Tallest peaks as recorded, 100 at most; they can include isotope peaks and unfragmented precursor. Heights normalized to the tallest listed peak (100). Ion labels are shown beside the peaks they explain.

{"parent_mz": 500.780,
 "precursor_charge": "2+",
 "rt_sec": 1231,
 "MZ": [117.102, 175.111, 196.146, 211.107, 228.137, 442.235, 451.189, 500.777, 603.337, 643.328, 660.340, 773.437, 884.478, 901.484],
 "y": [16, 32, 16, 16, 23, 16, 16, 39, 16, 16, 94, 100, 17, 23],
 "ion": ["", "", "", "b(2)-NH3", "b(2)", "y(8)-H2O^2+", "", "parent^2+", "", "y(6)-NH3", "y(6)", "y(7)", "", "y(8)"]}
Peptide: VQIGSNNIR (0.90)
Modifications: none; Share of listed intensity explained: 75%; Source protein: Beta sliding clamp (dnaN, P0A990); Protein positions: 216-224

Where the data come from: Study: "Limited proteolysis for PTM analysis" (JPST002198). The proteins underwent trypsin digestion. Measurements were performed with TripleTOF 5600 as the instrument.